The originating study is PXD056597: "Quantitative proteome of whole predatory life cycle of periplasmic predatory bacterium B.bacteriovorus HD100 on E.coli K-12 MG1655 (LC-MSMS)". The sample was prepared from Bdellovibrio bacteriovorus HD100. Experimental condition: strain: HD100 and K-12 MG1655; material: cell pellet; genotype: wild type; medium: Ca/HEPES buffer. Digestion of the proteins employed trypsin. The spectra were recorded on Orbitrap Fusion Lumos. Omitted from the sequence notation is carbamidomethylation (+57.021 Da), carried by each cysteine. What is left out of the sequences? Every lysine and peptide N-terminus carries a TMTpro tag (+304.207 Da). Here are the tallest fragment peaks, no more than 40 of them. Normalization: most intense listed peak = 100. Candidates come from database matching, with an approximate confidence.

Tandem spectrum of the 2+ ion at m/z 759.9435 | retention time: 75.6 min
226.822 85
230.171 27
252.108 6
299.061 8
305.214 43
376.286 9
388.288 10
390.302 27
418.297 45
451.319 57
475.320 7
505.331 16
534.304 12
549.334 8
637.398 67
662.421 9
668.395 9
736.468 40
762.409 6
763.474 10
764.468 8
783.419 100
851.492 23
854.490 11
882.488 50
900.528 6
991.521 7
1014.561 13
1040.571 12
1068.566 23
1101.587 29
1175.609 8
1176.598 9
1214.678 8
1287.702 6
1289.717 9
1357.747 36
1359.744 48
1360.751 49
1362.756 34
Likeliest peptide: LSYDVWK
ID confidence: high, 99%
Molecular formula: C60[13C]14H113N11[15N]4O18; Error: -1.0 ppm; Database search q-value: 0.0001; Source protein: Outer membrane protein beta-barrel domain-containing protein (Bd0756, Q6MPT5); Position in protein: 162-168; Protein's organism: Bdellovibrio bacteriovorus; Observed mass: 1517.872 Da
What each peak is: 783.419: b_4; 637.398: y_2; 451.319: y_1; 882.488: b_5; 418.297: b_1; 305.214: tag ion; 736.468: y_3; 1101.587: y_6; 390.302: a_1; 1068.566: b_6; 851.492: y_4; 505.331: b_2; 1014.561: y_5; 1040.571: a_6; 854.490: a_5; 668.395: b_3